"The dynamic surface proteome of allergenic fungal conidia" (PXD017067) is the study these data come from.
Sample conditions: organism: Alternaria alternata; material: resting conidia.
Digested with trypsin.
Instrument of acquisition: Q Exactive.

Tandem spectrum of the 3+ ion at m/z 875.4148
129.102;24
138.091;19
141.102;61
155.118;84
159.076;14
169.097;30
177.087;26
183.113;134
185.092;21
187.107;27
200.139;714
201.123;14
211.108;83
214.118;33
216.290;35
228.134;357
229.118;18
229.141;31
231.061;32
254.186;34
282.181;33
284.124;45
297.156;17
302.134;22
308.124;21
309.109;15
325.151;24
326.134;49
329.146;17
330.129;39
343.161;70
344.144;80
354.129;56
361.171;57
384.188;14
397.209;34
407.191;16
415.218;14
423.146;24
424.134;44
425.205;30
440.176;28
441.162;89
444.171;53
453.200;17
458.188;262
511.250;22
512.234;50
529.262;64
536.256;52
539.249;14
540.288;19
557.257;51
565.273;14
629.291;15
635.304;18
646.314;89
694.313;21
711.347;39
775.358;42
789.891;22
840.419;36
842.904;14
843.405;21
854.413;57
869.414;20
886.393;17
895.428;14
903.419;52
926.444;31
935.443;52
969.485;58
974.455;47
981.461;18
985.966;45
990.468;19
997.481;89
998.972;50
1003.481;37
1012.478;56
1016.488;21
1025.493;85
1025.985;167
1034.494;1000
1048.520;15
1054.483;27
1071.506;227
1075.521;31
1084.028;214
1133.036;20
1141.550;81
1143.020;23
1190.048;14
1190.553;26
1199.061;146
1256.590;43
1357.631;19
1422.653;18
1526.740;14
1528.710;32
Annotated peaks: y_2+ 177.087, y_4+ 361.171, y_6+ 646.314, y_7+ 775.358, y_8+ 903.419, y_9+ 974.455, y_10+ 1071.506, y_10++ 536.256, y_13+ 1256.590, y_14+ 1357.631, y_16+ 1528.710, y_17++ 842.904, y_19++ 935.443, y_20++ 985.966, y_21++ 1034.494, y_22++ 1084.028, y_23++ 1141.550, y_24++ 1199.061, b_2+ 228.134, b_3+ 343.161, b_4+ 458.188, b_5+ 557.257, y_2-H2O+ 159.076, y_6-NH3+ 629.291, y_8-NH3+ 886.393, y_10-NH3+ 1054.483, y_19-H2O++ 926.444, y_21-H2O++ 1025.493, y_21-NH3++ 1025.985, y_22-NH3++ 1075.521, y_23-NH3++ 1133.036, y_24-H2O++ 1190.048, b_2-NH3+ 211.108, b_3-H2O+ 325.151, b_3-NH3+ 326.134, b_4-H2O+ 440.176, b_4-NH3+ 441.162, b_5-H2O+ 539.249, a_2+ 200.139, a_5+ 529.262, p-H2O+++ 869.414, int AP-CO 141.102, int AP 169.097, int PS 185.092, int LD-CO 201.123, int LD 229.118, int DD 231.061, int PAQ 297.156, int AQE 329.146, int DDV 330.129, int LDD 344.144, int PTGQ 384.188, int PTGQR 540.288, int PAQERE 711.347, y_17++ 13C 843.405, y_24-H2O++ 13C 1190.553
What it could be:
- NLDDVPTGQRGNTGGAPAQEREPSSA (99%)
Monoisotopic mass: 2623.2222 Da; Share of listed intensity explained: 77%; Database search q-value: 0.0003; Source protein: Uncharacterized protein (AA0117_g4540, A0A177DGJ5); Residues: 144-169; Order not shown by the fragments: N1-L2, G8-Q9, G11-N12, G14-A16, R21-E22, P23-S24, S25-A26